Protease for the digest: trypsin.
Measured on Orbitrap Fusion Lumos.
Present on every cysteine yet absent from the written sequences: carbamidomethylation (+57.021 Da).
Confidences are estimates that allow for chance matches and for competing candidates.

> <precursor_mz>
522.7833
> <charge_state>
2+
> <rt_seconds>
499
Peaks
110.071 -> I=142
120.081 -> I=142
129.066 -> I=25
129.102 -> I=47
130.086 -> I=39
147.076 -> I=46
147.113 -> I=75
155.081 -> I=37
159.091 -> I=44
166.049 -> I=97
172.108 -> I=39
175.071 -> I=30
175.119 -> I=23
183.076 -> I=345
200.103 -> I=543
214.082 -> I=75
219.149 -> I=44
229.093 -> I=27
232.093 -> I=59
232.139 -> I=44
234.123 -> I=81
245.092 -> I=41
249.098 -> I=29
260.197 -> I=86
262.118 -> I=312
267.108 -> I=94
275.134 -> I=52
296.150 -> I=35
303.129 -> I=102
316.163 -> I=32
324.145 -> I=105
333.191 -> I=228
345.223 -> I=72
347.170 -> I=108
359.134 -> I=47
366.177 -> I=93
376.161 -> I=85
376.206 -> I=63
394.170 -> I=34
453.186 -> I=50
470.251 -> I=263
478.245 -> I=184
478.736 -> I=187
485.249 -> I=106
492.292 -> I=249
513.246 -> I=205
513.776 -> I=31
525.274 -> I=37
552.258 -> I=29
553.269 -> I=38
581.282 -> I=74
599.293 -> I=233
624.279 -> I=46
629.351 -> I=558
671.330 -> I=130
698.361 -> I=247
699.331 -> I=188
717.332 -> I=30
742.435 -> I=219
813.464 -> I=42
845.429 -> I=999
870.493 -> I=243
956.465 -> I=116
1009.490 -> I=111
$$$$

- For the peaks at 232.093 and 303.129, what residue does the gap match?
  Measured gap 71.036 versus residue mass 71.037: a match to alanine (A).

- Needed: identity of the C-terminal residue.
  Arginine, written R.

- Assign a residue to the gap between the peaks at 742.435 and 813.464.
  The observed gap, 71.029, agrees with the residue mass of alanine (A), 71.037.

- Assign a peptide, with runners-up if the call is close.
  SSGALHFLGR 99%

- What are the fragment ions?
  - 175.119: y1
- 232.139: y2
- 345.223: y3
- 492.292: y4
- 629.351: y5
- 742.435: y6
- 813.464: y7
- 870.493: y8
- 175.071: b2
- 232.093: b3
- 303.129: b4
- 553.269: b6
- 214.082: b3-H2O
- 147.076: a2
- 275.134: a4
- 525.274: a6
- 513.776: precursor-H2O 2+
- 110.071: immonium H
- 120.081: immonium F

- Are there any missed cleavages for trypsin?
  No missed cleavages.

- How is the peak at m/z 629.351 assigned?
  m/z 629.351 is labelled y5, which refers to the last 5 residues (HFLGR), charge 1+.

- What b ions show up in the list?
  b2, b3, b4 and b6.

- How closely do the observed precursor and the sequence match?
  From the calculated m/z, 522.7829, an error of +0.8 ppm follows.